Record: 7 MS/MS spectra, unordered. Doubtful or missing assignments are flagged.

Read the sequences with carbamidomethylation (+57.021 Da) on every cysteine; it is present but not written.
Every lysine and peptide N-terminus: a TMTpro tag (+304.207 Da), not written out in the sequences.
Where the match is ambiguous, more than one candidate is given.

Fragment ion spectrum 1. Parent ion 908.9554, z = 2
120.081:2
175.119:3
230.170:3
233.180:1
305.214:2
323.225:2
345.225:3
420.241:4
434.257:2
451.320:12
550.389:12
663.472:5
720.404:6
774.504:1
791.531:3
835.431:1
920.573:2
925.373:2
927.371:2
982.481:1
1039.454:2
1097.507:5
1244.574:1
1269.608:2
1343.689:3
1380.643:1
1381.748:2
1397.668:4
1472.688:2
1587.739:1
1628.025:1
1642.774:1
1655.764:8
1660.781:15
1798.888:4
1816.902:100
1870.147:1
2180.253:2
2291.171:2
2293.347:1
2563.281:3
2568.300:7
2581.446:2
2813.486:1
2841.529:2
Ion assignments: 175.119 y(1) +R; 345.225 y(3) +GL; 720.404 y(6) +FVE; 835.431 y(7) +D; 1269.608 y(11); 1397.668 y(12) +Q; 420.241 b(1) +D; 982.481 b(6); 1097.507 b(7) +D; 1244.574 b(8) +F; 1472.688 b(10) +VE; 1380.643 y(12)-NH3; 1816.902 precursor; 120.081 Imm-F; 305.214 cleaved tag
Sequences that fit:
1. DQGTFEDFVEGLR (strong)
Cleavages seen: 7 of 12
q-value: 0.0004
Precursor neutral mass: 1815.896 Da
Order taken from the database: G3-E6, V9-E10, G11-L12

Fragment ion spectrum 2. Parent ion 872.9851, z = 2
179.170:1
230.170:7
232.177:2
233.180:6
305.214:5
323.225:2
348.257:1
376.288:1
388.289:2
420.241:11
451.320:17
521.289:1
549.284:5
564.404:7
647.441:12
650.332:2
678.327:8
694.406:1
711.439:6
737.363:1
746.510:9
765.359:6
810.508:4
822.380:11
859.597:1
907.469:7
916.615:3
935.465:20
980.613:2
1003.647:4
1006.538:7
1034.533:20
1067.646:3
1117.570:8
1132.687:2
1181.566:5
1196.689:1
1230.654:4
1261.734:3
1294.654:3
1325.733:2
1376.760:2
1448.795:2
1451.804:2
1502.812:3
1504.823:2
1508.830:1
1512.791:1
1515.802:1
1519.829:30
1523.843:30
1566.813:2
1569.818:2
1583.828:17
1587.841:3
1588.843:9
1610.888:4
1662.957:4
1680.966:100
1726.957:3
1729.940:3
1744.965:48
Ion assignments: 451.320 y(1) +K; 564.404 y(2) +L; 711.439 y(3) +M(ox); 810.508 y(4) +V; 980.613 y(6) +GI; 1067.646 y(7) +S; 1196.689 y(8) +E; 1325.733 y(9) +E; 420.241 b(1) +D; 549.284 b(2) +E; 678.327 b(3) +E; 765.359 b(4) +S; 822.380 b(5) +G; 935.465 b(6) +I; 1034.533 b(7) +V; 1181.566 b(8) +M(ox); 1294.654 b(9) +L; 647.441 y(3)-CH4SO; 746.510 y(4)-CH4SO; 859.597 y(5)-CH4SO; 916.615 y(6)-CH4SO; 1003.647 y(7)-CH4SO; 1132.687 y(8)-CH4SO; 1261.734 y(9)-CH4SO; 1117.570 b(8)-CH4SO; 1230.654 b(9)-CH4SO; 521.289 a(2); 650.332 a(3); 737.363 a(4); 907.469 a(6); 1006.538 a(7); 1744.965 precursor; 305.214 cleaved tag
Sequences that fit:
1. DEESGIVM(ox)LK (very strong)
Cleavages seen: 9 of 9
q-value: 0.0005
Precursor neutral mass: 1743.956 Da
Order taken from the database: none

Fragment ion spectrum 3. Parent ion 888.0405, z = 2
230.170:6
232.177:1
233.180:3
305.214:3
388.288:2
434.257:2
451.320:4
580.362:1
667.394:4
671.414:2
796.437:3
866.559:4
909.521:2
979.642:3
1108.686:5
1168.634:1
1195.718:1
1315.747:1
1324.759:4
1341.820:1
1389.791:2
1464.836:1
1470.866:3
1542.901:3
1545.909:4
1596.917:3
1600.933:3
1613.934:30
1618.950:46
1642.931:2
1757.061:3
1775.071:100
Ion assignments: 451.320 y(1) +K; 580.362 y(2) +E; 667.394 y(3) +S; 796.437 y(4) +E; 909.521 y(5) +I; 1341.820 y(6) +K; 671.414 y(6)++; 434.257 b(1) +E; 866.559 b(2) +K; 979.642 b(3) +I; 1108.686 b(4) +E; 1195.718 b(5) +S; 1324.759 b(6) +E; 1775.071 precursor; 305.214 cleaved tag
Sequences that fit:
1. EKIESEK (moderate)
2. EKLESEK (very weak)
These differ only by I and L, which have the same mass.
Precursor neutral mass: 1774.066 Da

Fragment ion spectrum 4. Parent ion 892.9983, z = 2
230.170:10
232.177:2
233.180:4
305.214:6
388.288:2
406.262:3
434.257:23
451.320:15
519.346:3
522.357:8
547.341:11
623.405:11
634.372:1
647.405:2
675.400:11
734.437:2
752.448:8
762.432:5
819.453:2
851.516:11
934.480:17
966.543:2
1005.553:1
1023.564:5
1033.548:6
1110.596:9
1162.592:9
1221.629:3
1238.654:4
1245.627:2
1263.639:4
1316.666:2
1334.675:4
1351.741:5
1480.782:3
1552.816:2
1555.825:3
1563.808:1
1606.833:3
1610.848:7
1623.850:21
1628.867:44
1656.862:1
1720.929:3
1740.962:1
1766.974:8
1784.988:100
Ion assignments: 451.320 y(1) +K; 522.357 y(2) +A; 623.405 y(3) +T; 752.448 y(4) +E; 851.516 y(5) +V; 966.543 y(6) +D; 1023.564 y(7) +G; 1110.596 y(8) +S; 1238.654 y(9) +Q; 1351.741 y(10) +I; 434.257 b(1) +E; 547.341 b(2) +I; 675.400 b(3) +Q; 762.432 b(4) +S; 819.453 b(5) +G; 934.480 b(6) +D; 1033.548 b(7) +V; 1162.592 b(8) +E; 1263.639 b(9) +T; 1334.675 b(10) +A; 734.437 y(4)-H2O; 1005.553 y(7)-H2O; 1221.629 y(9)-NH3; 1245.627 b(9)-H2O; 1316.666 b(10)-H2O; 406.262 a(1); 519.346 a(2); 647.405 a(3); 1784.988 precursor; 305.214 cleaved tag
Sequences that fit:
1. EIQSGDVETAK (very strong)
Cleavages seen: 10 of 10
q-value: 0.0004
Precursor neutral mass: 1783.982 Da
Order taken from the database: none

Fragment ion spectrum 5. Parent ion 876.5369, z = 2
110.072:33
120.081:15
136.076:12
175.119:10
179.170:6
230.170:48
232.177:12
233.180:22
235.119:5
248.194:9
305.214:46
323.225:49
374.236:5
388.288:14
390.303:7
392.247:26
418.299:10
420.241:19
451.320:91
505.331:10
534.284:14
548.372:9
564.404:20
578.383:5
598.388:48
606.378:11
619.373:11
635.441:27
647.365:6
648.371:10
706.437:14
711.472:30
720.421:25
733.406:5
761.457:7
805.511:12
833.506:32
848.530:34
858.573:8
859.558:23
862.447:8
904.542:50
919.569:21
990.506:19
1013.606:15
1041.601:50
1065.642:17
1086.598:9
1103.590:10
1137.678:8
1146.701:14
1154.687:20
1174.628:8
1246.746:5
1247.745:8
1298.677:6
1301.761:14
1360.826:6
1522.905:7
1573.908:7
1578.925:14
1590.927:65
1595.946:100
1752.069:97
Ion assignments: 451.320 y(1) +K; 598.388 y(2) +F; 711.472 y(3) +L; 848.530 y(4) +H; 919.569 y(5) +A; 1146.701 y(8) +GGI; 1247.745 y(9) +T; 1360.826 y(10) +L; 392.247 b(1) +S; 505.331 b(2) +L; 606.378 b(3) +T; 720.421 b(5) +GG; 833.506 b(6) +I; 904.542 b(7) +A; 1041.601 b(8) +H; 1154.687 b(9) +L; 1301.761 b(10) +F; 578.383 a(3); 805.511 a(6); 1013.606 a(8); 1752.069 precursor; 110.072 Imm-H; 120.081 Imm-F; 305.214 cleaved tag
Sequences that fit:
1. SLTGGIAHLFK (very strong)
Cleavages seen: 9 of 10
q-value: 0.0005
Precursor neutral mass: 1751.059 Da
Order taken from the database: none

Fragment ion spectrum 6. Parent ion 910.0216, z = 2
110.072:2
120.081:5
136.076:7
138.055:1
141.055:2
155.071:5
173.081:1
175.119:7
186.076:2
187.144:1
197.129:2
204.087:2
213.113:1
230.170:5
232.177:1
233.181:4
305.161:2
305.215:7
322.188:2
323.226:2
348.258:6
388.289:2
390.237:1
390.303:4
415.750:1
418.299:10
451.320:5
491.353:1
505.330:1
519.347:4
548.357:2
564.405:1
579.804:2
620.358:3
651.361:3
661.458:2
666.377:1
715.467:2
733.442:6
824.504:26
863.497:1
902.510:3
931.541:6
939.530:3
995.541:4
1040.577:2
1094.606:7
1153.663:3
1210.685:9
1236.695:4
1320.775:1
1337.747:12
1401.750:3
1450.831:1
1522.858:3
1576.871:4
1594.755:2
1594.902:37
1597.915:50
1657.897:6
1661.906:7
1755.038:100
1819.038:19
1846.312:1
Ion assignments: 175.119 y(1) +R; 322.188 y(2) +F; 548.357 y(4) +LL; 824.504 y(6) +YL; 939.530 y(7) +D; 1040.577 y(8) +T; 1153.663 y(9) +I; 1401.750 y(11) +TM(ox); 418.299 b(1) +L; 519.347 b(2) +T; 666.377 b(3) +M(ox); 995.541 b(6) +ITD; 305.161 y(2)-NH3; 1236.695 y(10)-CH4SO; 1337.747 y(11)-CH4SO; 715.467 b(4)-CH4SO; 931.541 b(6)-CH4SO; 1094.606 b(7)-CH4SO; 1320.775 b(9)-CH4SO; 390.303 a(1); 491.353 a(2); 1819.038 precursor; 120.081 Imm-F; 136.076 Imm-Y; 305.215 cleaved tag
Sequences that fit:
1. LTM(ox)ITDYLLLFR (very strong)
Cleavages seen: 9 of 11
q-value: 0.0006
Precursor neutral mass: 1818.029 Da
Order taken from the database: Y7-L8

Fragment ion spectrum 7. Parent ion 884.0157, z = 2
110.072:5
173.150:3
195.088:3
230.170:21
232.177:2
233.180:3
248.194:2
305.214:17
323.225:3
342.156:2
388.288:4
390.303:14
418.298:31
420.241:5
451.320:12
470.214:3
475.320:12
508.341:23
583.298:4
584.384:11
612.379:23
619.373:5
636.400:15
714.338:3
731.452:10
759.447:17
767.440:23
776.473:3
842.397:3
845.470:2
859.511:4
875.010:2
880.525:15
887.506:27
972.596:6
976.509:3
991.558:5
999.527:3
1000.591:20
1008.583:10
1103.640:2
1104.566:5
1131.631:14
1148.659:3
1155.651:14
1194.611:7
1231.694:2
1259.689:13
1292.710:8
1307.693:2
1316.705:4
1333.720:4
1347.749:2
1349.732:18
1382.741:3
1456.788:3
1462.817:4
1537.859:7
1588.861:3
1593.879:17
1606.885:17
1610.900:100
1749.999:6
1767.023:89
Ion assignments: 451.320 y(1) +K; 508.341 y(2) +G; 636.400 y(3) +Q; 767.440 y(4) +M; 880.525 y(5) +L; 1008.583 y(6) +Q; 1155.651 y(7) +F; 1292.710 y(8) +H; 1349.732 y(9) +G; 418.298 b(1) +I; 475.320 b(2) +G; 612.379 b(3) +H; 759.447 b(4) +F; 887.506 b(5) +Q; 1000.591 b(6) +L; 1131.631 b(7) +M; 1259.689 b(8) +Q; 1316.705 b(9) +G; 619.373 y(3)-NH3; 991.558 y(6)-NH3; 390.303 a(1); 584.384 a(3); 731.452 a(4); 859.511 a(5); 972.596 a(6); 1103.640 a(7); 1231.694 a(8); 875.010 precursor-H2O++; 1767.023 precursor; 195.088 int GH; 342.156 int GHF; 470.214 int GHFQ; 110.072 Imm-H; 305.214 cleaved tag
Sequences that fit:
1. IGHFQLMQGK (very strong)
Cleavages seen: 9 of 9
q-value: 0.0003
Precursor neutral mass: 1766.017 Da
Order taken from the database: none

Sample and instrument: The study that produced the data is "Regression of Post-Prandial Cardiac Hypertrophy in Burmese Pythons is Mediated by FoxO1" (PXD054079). Material from Python bivittatus was analysed. The peptides come from proteins digested with trypsin. The spectra were recorded on Q Exactive HF-X. Charge deconvolution was applied to those fragments whose charge was readable.